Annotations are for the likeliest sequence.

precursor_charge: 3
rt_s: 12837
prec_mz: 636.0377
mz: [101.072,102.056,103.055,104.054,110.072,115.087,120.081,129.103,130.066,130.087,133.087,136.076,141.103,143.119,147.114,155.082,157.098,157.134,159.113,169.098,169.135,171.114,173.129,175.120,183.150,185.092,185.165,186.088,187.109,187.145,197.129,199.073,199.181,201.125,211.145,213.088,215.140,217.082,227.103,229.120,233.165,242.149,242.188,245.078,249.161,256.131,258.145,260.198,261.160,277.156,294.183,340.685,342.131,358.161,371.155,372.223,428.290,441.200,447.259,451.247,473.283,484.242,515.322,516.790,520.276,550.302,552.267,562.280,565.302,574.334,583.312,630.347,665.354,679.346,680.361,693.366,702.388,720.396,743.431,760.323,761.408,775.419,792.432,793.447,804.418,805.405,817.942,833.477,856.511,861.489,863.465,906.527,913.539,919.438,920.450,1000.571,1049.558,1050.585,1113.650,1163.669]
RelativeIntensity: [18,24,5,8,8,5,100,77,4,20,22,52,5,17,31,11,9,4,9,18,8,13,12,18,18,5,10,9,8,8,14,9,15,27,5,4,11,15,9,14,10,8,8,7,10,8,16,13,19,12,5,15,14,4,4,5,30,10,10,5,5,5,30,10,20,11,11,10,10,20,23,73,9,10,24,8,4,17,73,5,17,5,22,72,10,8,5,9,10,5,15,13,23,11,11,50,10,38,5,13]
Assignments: y1 +K at 147.114, y2 +L at 260.198, y4 +PA at 428.290, y5 +S at 515.322, y6 +D at 630.347, y7 +L at 743.431, y7^2 at 372.223, y8 +L at 856.511, y9 +G at 913.539, y10 +S at 1000.571, y11 +L at 1113.650, b2 +KL at 242.188, b5 +PED at 583.312, b6 +P at 680.361, b6^2 at 340.685, b7 +L at 793.447, b8 +L at 906.527, b10 +SG at 1050.585, b11 +L at 1163.669, y1-18 at 129.103, y1-17 at 130.087, y5-18^2 at 249.161, b5-18 at 565.302, b10-18^2 at 516.790, int. SPA at 256.131, int. LSG at 258.145, int. PED at 342.131, int. DSPA at 371.155, int. PEDPL at 552.267, int. PEDPLL at 665.354, imm(E) at 102.056
Peptide call: KLPEDPLLSGLLDSPALK
Certainty: 99%
Modifications: none | Calculated monoisotopic mass: 1905.0823 Da | Explained intensity: 47% | Bonds covered: 13 of 17 | Observed mass: 1905.091 Da

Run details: The biological material was derived from Homo sapiens. The sample: material: cell line; clinical group: cervical cancer; strain: ME180C13. Fragmentation method: HCD.